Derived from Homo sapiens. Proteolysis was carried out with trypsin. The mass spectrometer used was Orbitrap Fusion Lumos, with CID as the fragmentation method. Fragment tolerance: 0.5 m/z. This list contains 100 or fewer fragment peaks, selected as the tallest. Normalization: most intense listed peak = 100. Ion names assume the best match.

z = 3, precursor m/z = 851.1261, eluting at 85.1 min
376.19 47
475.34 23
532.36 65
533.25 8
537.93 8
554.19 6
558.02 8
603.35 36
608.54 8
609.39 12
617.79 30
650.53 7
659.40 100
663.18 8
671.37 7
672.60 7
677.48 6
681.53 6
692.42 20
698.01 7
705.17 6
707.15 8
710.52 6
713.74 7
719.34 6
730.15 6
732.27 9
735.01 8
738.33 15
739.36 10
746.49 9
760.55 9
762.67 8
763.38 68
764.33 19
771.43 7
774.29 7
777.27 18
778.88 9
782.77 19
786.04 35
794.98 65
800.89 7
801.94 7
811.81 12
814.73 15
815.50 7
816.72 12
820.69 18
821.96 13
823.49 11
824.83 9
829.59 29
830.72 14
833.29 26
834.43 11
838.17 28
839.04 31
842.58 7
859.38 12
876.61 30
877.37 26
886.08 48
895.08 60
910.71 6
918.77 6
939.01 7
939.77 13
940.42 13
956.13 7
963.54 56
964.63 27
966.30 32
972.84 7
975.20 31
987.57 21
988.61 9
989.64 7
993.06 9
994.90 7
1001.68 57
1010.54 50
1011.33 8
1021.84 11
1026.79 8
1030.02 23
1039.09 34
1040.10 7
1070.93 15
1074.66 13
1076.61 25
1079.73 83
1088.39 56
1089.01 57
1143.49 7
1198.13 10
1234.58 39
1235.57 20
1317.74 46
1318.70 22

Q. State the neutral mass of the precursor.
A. From (m/z − 1.00728) × 3 we get 2550.356 Da.

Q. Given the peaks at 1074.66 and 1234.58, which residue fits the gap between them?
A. Spacing 159.92 -> cysteine (C) with carbamidomethylation, residue mass 160.03.

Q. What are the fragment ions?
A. 376.19 [y1 +K(tmt)], 475.34 [y2 +V], 532.36 [y3 +G], 603.35 [y4 +A], 763.38 [y5 +C(cam)], 876.61 [y6 +L], 963.54 [y7 +S], 1076.61 [y8 +L], 1317.74 [y11 +PGS], 659.40 [y11^2+], 782.77 [y13^2+ +SC(cam)], 760.55 [b5], 987.57 [b7 +VQ], 1074.66 [b8 +S], 537.93 [b8^2+], 1234.58 [b9 +C(cam)], 617.79 [b9^2+], 738.33 [b12^2+ +PGS], 794.98 [b13^2+ +L], 895.08 [b15^2+ +SL], 975.20 [b16^2+ +C(cam)], 1010.54 [b17^2+ +A], 1039.09 [b18^2+ +G], 1089.01 [b19^2+ +V], 786.04 [b13-18^2+], 829.59 [b14-18^2+], 886.08 [b15-18^2+], 1030.02 [b18-18^2+], 859.38 [b6 or y6-17], 533.25 [y3 iso1], 764.33 [y5 iso1], 964.63 [y7 iso1], 988.61 [b7 iso1], 1235.57 [b9 iso1], 1318.70 [y11 iso1]

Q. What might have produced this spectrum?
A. SK(tmt)DSLVQSC(cam)PGSLSLC(cam)AGVK(tmt)
Posterior probability: 99%
Close rivals: none